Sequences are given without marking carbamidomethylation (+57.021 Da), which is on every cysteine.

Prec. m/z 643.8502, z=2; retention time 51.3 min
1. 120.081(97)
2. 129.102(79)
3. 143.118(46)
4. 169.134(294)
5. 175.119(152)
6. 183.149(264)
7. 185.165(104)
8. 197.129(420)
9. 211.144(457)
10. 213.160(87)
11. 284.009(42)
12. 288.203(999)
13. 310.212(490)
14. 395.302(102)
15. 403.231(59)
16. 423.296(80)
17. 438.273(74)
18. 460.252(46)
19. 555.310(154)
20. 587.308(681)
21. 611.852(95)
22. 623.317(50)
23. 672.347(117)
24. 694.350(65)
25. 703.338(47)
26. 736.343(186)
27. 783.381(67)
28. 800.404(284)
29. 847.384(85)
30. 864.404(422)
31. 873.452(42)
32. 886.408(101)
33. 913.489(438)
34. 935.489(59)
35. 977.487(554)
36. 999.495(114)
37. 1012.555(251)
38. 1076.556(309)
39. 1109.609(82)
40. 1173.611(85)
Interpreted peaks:
- 175.119: y1 +R
- 288.203: y2 +L
- 403.231: y3 +D
- 736.343: y5 +M(ox)W
- 864.404: y6 +Q
- 977.487: y7 +I
- 1076.556: y8 +V
- 1173.611: y9 +P
- 587.308: y9^2
- 211.144: b2 +LP
- 310.212: b3 +V
- 423.296: b4 +I
- 999.495: b8
- 672.347: y5-CH4SO
- 800.404: y6-CH4SO
- 847.384: y6-NH3
- 913.489: y7-CH4SO
- 1012.555: y8-CH4SO
- 1109.609: y9-CH4SO
- 555.310: y9-CH4SO^2
- 183.149: a2
- 395.302: a4
- 611.852: precursor-CH4SO^2
- 169.134: int. PV-CO
- 185.165: int. VI-CO
- 197.129: int. PV
- 213.160: int. VI
- 438.273: int. PVIQ
Possible identities:
1) LPVIQM(ox)WDLR (0.99)
PTMs: oxidation on M6
Molecular formula: C59H95N15O15S
Theoretical neutral mass: 1285.6853 Da
Taxon: Homo sapiens
Precursor neutral mass: 1285.686 Da

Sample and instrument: Organism: Homo sapiens. The proteins had been digested by trypsin. Fragmentation: HCD.